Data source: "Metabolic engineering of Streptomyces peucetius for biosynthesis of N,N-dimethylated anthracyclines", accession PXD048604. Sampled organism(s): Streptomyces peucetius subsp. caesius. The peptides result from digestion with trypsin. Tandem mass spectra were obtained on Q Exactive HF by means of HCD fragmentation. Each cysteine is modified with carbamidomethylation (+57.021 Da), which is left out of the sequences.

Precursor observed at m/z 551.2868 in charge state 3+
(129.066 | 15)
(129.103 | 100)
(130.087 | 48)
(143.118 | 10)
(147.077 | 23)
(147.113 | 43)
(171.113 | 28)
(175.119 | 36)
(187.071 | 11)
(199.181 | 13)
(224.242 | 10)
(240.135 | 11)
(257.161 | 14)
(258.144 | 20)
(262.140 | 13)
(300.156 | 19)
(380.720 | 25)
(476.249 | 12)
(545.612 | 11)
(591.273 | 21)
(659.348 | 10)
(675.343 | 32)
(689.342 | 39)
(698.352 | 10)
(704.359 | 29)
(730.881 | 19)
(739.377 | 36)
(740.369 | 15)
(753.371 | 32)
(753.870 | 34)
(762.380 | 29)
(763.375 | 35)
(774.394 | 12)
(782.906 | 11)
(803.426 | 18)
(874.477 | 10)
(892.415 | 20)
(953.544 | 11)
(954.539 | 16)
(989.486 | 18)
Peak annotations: 129.10 -> y1-H2O, 130.09 -> y1-NH3, 147.11 -> y1, 689.34 -> b12++, 763.38 -> b7, 753.87 -> b13++ 13C, 753.37 -> b13++, 380.72 -> y6++, 147.08 -> a2, 258.14 -> y2-NH3, 892.42 -> b8, 730.88 -> y12-NH3++, 257.16 -> y2-H2O, 774.39 -> y13-NH3++, 782.91 -> y13++, 545.61 -> precursor-NH3+++
First choice: SSGLRFDELRSEQK
Confidence: 0.90
Mods: none
Calculated mass: 1650.8325 Da
Explained intensity: 53%
Bonds covered: 5 of 13
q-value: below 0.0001
Neutral mass: 1650.839 Da